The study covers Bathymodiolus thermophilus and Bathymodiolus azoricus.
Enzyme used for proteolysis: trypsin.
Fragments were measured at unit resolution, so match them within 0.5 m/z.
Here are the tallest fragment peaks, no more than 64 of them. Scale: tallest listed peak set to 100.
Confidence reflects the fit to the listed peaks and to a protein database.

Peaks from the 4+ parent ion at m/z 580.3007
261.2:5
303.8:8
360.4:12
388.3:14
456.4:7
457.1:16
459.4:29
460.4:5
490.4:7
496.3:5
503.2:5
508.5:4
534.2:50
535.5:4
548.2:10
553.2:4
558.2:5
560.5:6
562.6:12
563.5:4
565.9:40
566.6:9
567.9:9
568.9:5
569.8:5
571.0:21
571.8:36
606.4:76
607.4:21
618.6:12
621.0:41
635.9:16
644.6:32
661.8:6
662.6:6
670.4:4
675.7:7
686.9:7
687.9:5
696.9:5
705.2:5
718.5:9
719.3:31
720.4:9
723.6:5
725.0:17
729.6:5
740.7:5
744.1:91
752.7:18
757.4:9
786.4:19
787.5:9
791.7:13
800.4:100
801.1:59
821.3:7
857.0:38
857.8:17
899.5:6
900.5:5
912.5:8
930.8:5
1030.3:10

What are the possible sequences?
TTTDKHANMQAASELLFAQLK
Confidence: 0.99
Next best: none close

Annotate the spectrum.
m/z 303.8: y5++
m/z 360.4: y6++
m/z 388.3: y3
m/z 459.4: y4
m/z 460.4: y4 M+1
m/z 534.2: b15+++
m/z 560.5: y10++
m/z 571.8: b16+++
m/z 606.4: y5
m/z 607.4: y5 M+1
m/z 621.0: b17+++
m/z 635.9: b12++
m/z 644.6: b18+++
m/z 719.3: y6
m/z 720.4: y6 M+1
m/z 725.0: b20+++
m/z 744.1: b14++
m/z 800.4: b15++
m/z 857.0: b16++
m/z 1030.3: b19++

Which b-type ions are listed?
b12, b14, b15, b16, b17, b18, b19 and b20.